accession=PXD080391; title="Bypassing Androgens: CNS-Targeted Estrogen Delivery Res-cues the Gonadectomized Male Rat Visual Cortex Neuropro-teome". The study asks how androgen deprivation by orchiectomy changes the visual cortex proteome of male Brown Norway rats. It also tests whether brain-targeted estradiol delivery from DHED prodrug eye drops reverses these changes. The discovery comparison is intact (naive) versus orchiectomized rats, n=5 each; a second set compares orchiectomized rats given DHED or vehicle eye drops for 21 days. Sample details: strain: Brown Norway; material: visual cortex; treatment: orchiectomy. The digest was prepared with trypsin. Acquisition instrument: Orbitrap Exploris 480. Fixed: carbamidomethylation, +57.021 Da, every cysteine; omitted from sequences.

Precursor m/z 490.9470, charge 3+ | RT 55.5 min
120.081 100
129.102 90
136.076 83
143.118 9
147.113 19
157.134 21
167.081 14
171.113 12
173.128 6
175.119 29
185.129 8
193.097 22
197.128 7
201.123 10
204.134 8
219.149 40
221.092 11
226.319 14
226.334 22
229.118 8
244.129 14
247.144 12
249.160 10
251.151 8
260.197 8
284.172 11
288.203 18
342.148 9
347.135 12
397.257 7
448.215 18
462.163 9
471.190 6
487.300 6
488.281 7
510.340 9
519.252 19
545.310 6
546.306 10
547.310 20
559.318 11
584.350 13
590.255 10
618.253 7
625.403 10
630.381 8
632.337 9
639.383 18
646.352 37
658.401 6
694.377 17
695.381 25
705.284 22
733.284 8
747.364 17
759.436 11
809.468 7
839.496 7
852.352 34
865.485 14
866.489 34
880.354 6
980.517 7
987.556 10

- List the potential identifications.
  VGKLNLVDLAGSER
Posterior probability: 99%

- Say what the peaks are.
  129.102  a_2
175.119  y_1
448.215  y_4
519.252  y_5
625.403  b_6
632.337  y_6
747.364  y_7
839.496  b_8